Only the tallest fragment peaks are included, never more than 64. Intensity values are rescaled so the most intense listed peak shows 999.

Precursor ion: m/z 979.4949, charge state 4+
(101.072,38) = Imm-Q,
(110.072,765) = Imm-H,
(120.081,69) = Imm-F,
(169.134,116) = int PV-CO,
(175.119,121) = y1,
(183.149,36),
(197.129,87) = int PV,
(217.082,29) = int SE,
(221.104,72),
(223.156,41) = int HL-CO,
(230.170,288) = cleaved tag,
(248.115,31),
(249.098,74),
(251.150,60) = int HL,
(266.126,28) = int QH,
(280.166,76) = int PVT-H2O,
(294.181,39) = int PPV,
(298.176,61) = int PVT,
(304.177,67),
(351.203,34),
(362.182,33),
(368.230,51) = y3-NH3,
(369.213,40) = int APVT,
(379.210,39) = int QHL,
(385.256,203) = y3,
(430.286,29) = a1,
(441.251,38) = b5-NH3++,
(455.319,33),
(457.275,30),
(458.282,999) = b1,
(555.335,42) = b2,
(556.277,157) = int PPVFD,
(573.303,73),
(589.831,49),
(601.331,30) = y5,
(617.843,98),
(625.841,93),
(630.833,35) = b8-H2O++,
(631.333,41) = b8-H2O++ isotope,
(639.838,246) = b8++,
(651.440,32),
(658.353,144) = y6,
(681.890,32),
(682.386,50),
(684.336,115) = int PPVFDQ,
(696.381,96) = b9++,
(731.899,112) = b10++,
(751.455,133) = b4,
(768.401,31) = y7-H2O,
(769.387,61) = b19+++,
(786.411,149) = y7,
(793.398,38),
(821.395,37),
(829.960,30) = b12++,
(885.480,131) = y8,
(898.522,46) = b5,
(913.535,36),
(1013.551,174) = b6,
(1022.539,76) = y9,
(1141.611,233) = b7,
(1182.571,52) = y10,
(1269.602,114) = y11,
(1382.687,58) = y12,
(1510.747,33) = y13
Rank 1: (+229.16)-K(+100.02)PPVFDQHLAPVTASEGDSVQLSC(+57.02)HVQGSEPIR - probable
Modifications: a TMT 6/10/11-plex tag on the N-terminus, succinylation on K1 and carbamidomethylation on C24
Chemical formula: C167[13C]4H269N46[15N]O56S
Calculated mass: 3913.9472 Da
Mass error: +0.9 ppm
Share of listed intensity explained: 85%
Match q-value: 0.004
Source protein: Titin (Ttn, A2ASS6)
Species: Mus musculus
Precursor neutral mass: 3913.950 Da
Order taken from the database: P3-V4, P11-V12, T13-S19, S29-E30, P31-I32

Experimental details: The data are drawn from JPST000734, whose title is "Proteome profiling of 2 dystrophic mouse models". Source organism: Mus musculus. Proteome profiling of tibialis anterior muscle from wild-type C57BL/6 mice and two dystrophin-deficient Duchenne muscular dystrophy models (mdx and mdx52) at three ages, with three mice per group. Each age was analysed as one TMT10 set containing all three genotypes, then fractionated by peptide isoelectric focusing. The sample: strain: C57BL/6 background; material: tibialis anterior muscle; health: mixed: healthy and Duchenne muscular dystrophy models; time: 16 weeks of age; multiplexed genotypes: wild type, mdx, mdx52 (3 mice each); fraction: IEF fraction 45. Enzyme used for proteolysis: trypsin. Acquired on Q Exactive with HCD.